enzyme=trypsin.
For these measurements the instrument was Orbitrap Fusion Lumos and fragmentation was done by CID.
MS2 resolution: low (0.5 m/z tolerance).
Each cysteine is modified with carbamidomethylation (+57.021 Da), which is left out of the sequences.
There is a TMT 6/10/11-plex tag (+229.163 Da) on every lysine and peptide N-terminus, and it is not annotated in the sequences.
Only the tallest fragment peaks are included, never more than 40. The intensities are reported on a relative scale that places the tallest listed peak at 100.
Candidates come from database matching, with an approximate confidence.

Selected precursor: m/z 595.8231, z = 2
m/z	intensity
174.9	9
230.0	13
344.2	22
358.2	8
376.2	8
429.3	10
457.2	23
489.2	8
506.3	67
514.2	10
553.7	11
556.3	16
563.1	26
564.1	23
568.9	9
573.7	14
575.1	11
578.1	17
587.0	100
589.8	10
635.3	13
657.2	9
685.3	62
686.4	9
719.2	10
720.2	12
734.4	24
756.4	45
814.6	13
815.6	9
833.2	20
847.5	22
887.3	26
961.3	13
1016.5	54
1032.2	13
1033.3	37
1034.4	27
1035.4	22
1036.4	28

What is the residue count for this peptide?
A total of 8 residues.

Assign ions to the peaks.
506.3 y4 | 635.3 y5 | 734.4 y6 | 847.5 y7 | 344.2 b1 | 457.2 b2 | 556.3 b3 | 685.3 b4 | 756.4 b5 | 887.3 b6 | 1016.5 b7 | 489.2 y4-NH3 | 429.3 a2 | 587.0 precursor-H2O++ | 686.4 b4 isotope

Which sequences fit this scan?
NIVEAMER - 99%

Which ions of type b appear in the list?
b1, b2, b3, b4, b5, b6 and b7.

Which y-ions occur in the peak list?
y4, y5, y6 and y7.

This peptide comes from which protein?
Peptidyl-prolyl cis-trans isomerase A (Ppia, P17742), residues 137 to 144.